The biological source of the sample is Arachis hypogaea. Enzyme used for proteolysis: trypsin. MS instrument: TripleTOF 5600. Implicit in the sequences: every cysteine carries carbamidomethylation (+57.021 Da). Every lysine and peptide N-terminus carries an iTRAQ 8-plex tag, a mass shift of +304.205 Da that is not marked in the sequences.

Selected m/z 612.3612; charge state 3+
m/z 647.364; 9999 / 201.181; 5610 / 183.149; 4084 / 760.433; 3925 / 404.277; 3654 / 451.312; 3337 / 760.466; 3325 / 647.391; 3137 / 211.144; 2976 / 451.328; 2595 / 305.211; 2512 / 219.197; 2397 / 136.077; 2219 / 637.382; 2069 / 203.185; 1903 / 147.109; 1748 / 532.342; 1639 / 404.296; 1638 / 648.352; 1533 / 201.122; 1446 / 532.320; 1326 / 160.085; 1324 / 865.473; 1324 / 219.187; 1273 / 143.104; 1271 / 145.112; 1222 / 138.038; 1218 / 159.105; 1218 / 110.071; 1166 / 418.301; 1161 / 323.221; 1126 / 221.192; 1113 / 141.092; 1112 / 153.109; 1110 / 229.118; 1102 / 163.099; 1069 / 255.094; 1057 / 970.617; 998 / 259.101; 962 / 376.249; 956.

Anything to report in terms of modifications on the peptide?
No.

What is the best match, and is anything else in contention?
* VQDIPIVEGEK, probability 99%

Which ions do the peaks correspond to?
whole tag 305.211
b(1) 404.277
y(1) 451.312
b(2) 532.342
y(3) 637.382
b(3) 647.364
b(4) 760.466

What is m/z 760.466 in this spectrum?
m/z 760.466 is identified as b(4), representing the first 4 residues (VQDI), charge 1+.

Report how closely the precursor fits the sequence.
Theory gives m/z 612.3627; the error is then -2.4 ppm.

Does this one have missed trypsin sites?
There are none.